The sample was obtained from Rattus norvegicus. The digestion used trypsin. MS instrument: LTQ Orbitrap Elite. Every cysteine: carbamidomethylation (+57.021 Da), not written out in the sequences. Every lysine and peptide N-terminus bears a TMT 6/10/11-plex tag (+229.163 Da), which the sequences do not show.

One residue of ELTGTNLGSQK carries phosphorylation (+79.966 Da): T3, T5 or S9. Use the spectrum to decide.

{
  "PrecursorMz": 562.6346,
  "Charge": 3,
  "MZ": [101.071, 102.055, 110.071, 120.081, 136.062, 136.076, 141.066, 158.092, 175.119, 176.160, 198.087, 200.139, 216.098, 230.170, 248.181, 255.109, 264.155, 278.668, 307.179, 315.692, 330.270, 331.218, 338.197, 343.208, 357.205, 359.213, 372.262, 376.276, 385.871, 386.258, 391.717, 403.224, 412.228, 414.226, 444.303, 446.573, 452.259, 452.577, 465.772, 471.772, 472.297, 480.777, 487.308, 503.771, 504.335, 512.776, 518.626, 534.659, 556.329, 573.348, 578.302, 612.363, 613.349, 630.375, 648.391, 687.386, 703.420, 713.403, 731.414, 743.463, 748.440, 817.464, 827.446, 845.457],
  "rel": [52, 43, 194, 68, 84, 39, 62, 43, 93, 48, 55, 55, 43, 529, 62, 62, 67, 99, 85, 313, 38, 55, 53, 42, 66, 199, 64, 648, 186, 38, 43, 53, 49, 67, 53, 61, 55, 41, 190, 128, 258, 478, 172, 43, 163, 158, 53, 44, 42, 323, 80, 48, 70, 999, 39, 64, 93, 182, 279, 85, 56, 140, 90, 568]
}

Putting the modification on S9 matches b5 at 731.414 and b6 at 845.457; putting it on T5 does not. When tested against b5 at 731.414 and b6 at 845.457, the placement at S9 holds and the placement at T3 does not. The site is S9, that is, ELTGTNLGS[Phospho]QK.

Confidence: firm, 99%
Explained peaks:
y1: 376.28
b6: 845.46
whole tag: 230.17
b3: 573.35
y4-H3PO4²⁺: 315.69
b5: 731.41
b2: 472.30
b1: 359.21
b5-H2O: 713.40
y2-NH3: 487.31
y2: 504.34
a6: 817.46
a5: 703.42
b6-H2O: 827.45
y5-H3PO4: 743.46
int. TN-H2O: 198.09
a1: 331.22
a2: 444.30
immonium Q: 101.07
immonium E: 102.06
int. TN: 216.10